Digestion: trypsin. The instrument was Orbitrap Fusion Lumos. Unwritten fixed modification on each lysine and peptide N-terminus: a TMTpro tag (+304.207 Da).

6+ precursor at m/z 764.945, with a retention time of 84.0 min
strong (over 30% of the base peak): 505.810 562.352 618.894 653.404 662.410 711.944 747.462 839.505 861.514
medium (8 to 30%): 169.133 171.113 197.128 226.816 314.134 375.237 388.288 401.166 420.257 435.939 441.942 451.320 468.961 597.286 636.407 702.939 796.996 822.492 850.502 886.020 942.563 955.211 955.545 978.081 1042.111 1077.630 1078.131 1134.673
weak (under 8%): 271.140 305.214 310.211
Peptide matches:
1. GKTDLISVAVEPTDSPVIAQALAGEEIKPGPHK - almost certain
Mods: only the fixed ones
Formula: C181[13C]28H347N43[15N]8O61
Intensity explained: 90%
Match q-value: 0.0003
Neutral mass: 4583.626 Da
Order not shown by the fragments: G1-D4, P12-I18, G24-I27, P29-H32
Fragment annotation:
* 747.462 = b9^2
* 653.404 = b7-H2O^2
* 562.352 = b5^2
* 505.810 = b4^2
* 662.410 = b7^2
* 839.505 = y5
* 618.894 = b6^2
* 711.944 = b8^2
* 861.514 = b11^2
* 850.502 = y10^2
* 702.939 = b8-H2O^2
* 1078.131 = y15^2+i
* 886.020 = y11^2
* 796.996 = b10^2
* 401.166 = int. PTDS
* 1077.630 = y15^2
* 955.545 = y22^3+i
* 942.563 = y12^2
* 636.407 = y6^2
* 978.081 = y13^2
* 451.320 = y1
* 420.257 = y5^2
* 314.134 = int. PTD
* 597.286 = int. PTDSPV
* 197.128 = int. PV
* 1042.111 = y14^2
* 171.113 = int. VA
* 955.211 = y22^3
* 169.133 = int. PV-CO
* 305.214 = whole tag
* 271.140 = int. AQA
* 310.211 = int. PVI